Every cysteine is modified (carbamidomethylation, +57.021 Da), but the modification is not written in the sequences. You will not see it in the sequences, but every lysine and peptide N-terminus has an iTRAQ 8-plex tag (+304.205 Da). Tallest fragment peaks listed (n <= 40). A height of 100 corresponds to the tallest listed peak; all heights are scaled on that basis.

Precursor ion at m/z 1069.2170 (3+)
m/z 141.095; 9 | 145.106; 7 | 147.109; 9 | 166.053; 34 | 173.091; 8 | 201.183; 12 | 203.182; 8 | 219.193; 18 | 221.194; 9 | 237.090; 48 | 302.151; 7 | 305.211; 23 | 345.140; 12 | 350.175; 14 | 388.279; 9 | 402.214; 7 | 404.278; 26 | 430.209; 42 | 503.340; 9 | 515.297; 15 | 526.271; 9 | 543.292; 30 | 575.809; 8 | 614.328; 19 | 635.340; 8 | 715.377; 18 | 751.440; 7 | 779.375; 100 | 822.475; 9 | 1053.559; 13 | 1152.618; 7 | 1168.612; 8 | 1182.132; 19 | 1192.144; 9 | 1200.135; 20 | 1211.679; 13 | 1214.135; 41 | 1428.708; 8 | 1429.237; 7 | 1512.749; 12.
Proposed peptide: VVM[Dioxidation]TASGSVTGADFSTFKPGFQIAM[Oxidation]
Probability correct: 0.35
Next best: anything else, 0.65
Precursor neutral mass: 3204.629 Da
Fragment ions:
166.053,y1
237.090,y2
350.175,y3
779.375,y7
1211.679,y8
404.278,b1
1168.612,b9
1512.749,b13
1214.135,b18^2
173.091,y2-CH4SO
715.377,y7-CH4SO
302.151,int PGF
345.140,int TGAD
430.209,int PGFQ
543.292,int PGFQI
614.328,int PGFQIA
305.211,intact tag

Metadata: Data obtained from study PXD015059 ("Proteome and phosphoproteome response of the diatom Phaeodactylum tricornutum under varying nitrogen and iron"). Origin (species): Phaeodactylum tricornutum. Sample details: material: cells. The proteins underwent trypsin digestion. The instrument was LTQ Orbitrap Velos.